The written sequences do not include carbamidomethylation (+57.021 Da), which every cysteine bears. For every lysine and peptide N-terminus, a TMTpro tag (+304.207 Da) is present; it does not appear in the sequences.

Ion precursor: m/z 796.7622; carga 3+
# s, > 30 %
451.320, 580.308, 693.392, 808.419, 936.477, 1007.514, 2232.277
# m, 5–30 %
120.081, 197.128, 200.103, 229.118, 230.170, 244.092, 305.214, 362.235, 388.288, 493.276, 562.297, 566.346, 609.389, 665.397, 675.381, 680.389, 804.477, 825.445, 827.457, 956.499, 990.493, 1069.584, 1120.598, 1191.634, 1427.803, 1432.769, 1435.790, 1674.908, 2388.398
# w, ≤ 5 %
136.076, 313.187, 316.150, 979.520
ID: GMSIDQALAQLEFNDK
Assignment confidence: 0.99
Elemental formula: C92[13C]14H172N22[15N]4O33S
Precursor error: -0.2 ppm
Explained intensity: 82%
Bond coverage: 15 of 15
Measured neutral mass: 2387.265 Da
Order not shown by the fragments: none
Peak assignments:
120.081: imm(F)
200.103: int(QA)
229.118: int(ID)
244.092: int(DQ)
305.214: tag ion
313.187: int(QAL)
316.150: int(SID)
362.235: b1
451.320: y1
493.276: b2
562.297: b3-H2O
566.346: y2
580.308: b3
665.397: a4
675.381: b4-H2O
680.389: y3
693.392: b4
808.419: b5
827.457: y4
936.477: b6
956.499: y5
979.520: a7
990.493: b7-NH3
1007.514: b7
1069.584: y6
1120.598: b8
1191.634: b9
1432.769: b11

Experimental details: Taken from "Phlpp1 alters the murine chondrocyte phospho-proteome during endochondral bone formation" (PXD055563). The analysed material came from Mus musculus. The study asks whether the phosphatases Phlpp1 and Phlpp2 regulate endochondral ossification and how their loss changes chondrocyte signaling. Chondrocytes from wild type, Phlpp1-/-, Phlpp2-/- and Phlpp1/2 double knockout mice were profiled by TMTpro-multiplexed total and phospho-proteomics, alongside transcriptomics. Experimental condition: material: chondrocytes; extract: total protein (unenriched); fraction: 07. Digestion was done with trypsin. Measured on Orbitrap Fusion Lumos.